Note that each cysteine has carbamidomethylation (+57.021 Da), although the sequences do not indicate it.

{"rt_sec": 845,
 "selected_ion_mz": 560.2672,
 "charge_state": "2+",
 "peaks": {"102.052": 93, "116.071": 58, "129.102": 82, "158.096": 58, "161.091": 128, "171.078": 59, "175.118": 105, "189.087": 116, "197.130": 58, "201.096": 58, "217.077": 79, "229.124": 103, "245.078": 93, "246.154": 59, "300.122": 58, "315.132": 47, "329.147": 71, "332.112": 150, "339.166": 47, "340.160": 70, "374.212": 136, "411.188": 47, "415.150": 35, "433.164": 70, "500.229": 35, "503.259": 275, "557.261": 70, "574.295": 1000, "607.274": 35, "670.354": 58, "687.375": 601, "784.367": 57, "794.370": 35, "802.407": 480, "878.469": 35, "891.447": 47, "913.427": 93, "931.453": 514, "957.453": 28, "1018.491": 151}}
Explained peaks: 161.091 a2+, 171.078 b2-H2O+, 175.118 y1+, 189.087 b2+, 245.078 int ED, 246.154 y2+, 300.122 b3-H2O+, 329.147 int AEQ, 374.212 y3+, 415.150 b4-H2O+, 433.164 b4+, 503.259 y4+, 557.261 y5-NH3+, 574.295 y5+, 670.354 y6-NH3+, 687.375 y6+, 802.407 y7+, 913.427 y8-H2O+, 931.453 y8+, 1018.491 y9+
Proposed sequence: TSEDLAEQAR, 0.99
Mods: none
Chemical formula: C44H74N14O20
Monoisotopic mass: 1118.5204 Da
Mass error: -0.5 ppm
Bond coverage: 9 of 9
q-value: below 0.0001
Protein: Polycystin-2-like protein 2 (PKD2L2, A0A5F9D2S4)
Protein positions: 513-522
Residues the ladder does not order: none

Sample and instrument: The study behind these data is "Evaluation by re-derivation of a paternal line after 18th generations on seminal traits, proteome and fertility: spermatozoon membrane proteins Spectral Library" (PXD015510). The material is from Oryctolagus cuniculus cuniculus. Recorded for this sample: strain: paternal line R; material: spermatozoa. The digesting enzyme was trypsin. Data were collected on TripleTOF 5600.